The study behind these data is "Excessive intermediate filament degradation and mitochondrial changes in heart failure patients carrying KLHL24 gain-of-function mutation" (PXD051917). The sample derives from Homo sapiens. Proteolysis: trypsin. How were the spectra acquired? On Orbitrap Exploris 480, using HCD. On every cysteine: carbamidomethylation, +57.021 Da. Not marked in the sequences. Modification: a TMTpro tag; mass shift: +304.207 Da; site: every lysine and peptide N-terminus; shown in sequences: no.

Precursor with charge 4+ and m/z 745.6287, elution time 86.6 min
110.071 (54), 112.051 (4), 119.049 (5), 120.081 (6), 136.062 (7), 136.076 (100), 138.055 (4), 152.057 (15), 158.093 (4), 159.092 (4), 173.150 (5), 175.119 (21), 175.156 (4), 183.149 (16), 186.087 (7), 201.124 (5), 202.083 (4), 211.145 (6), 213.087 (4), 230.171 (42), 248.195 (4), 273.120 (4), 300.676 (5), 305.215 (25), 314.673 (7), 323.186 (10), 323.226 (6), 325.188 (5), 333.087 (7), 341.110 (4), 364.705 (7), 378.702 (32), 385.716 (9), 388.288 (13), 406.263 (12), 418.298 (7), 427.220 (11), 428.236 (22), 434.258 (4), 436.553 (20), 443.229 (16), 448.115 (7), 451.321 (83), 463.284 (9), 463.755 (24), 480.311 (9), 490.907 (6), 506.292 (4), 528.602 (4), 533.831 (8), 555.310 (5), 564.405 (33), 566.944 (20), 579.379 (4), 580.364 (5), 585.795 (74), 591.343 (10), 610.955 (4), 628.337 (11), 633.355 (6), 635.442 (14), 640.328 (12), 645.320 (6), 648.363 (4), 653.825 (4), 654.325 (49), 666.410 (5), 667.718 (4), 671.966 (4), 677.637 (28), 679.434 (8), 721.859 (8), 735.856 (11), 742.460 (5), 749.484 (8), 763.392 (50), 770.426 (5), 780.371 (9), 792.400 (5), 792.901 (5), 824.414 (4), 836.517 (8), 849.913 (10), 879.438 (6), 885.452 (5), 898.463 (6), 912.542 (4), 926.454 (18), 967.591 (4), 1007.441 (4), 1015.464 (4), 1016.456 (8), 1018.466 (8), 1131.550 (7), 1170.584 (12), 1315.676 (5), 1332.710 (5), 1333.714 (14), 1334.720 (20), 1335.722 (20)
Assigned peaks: 451.321 (y1) | 564.405 (y2) | 635.442 (y3) | 749.484 (y4) | 836.517 (y5) | 770.426 (b4) | 385.716 (b4^2+) | 885.452 (b5) | 443.229 (b5^2+) | 1170.584 (b8) | 585.795 (b8^2+) | 654.325 (b9^2+) | 436.553 (b9^3+) | 735.856 (b10^2+) | 490.907 (b10^3+) | 792.400 (b11^2+) | 528.602 (b11^3+) | 849.913 (b12^2+) | 566.944 (b12^3+) | 677.637 (b15^3+) | 645.320 (b9-H2O^2+) | 1007.441 (b15-NH3^2+) | 158.093 (int(NA-CO)) | 186.087 (int(NA)) | 201.124 (int(LS)) | 202.083 (int(SN)) | 273.120 (int(SNA)) | 333.087 (int(DCG)) | 448.115 (int(DCGD)) | 110.071 (immonium H) | 136.076 (immonium Y) | 305.215 (tag ion) | 792.901 (b11^2+ 13C)
Rank 1: RGHDDLGDHYLDCGDLSNALK
Probability correct: 0.99
Modifications: only the fixed ones
Elemental formula: C114[13C]14H201N33[15N]4O42S
Error: +1.9 ppm
Bond coverage: 13 of 20
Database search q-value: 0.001
Organism: Homo sapiens
Order not fixed by the main ion series: R1-D4, L6-D8, C13-D15